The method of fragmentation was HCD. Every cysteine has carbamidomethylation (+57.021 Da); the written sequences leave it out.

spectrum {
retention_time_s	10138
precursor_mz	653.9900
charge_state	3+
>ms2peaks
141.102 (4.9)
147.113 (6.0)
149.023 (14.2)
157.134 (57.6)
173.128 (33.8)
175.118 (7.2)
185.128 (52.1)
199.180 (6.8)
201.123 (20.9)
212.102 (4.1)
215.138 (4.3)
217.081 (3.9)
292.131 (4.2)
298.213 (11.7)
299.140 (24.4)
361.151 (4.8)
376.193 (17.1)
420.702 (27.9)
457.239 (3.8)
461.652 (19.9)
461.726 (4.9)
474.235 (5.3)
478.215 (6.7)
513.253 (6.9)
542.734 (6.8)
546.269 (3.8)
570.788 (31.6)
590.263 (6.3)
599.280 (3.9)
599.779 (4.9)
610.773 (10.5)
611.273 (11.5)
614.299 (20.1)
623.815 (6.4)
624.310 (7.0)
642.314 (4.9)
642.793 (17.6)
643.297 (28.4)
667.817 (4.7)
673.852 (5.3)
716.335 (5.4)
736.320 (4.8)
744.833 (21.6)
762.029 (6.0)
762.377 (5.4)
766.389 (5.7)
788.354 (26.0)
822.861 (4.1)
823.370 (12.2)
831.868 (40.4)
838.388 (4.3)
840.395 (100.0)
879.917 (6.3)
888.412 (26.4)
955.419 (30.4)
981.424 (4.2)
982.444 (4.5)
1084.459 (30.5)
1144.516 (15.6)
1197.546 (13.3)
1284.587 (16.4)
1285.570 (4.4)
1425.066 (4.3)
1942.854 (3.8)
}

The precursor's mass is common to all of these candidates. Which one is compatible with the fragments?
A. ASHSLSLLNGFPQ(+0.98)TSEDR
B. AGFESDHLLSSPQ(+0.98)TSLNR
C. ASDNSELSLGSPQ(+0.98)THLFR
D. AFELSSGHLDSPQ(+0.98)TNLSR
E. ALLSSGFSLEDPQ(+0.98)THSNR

The answer is E, ALLSSGFSLEDPQ(+0.98)THSNR. b and y ions with a match: 2 for A, 2 for B, 1 for C, 2 for D and 21 for E.

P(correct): 90%
Assignments: 157.134 = a2, 173.128 = int LS-CO, 175.118 = y1, 185.128 = b2, 201.123 = int LS, 292.131 = int SGF, 298.213 = b3, 299.140 = y5-NH3^2+, 376.193 = y3, 420.702 = y7^2+, 478.215 = y8^2+, 513.253 = y4, 542.734 = y9^2+, 599.280 = y10^2+, 599.779 = y10^2+ isotope, 614.299 = y5, 642.793 = y11^2+, 716.335 = y12^2+, 736.320 = y13-NH3^2+, 744.833 = y13^2+, 788.354 = y14^2+, 822.861 = y15-H2O^2+, 823.370 = y7-NH3, 831.868 = y15^2+, 840.395 = y7, 888.412 = y16^2+, 955.419 = y8, 1084.459 = y9, 1197.546 = y10, 1284.587 = y11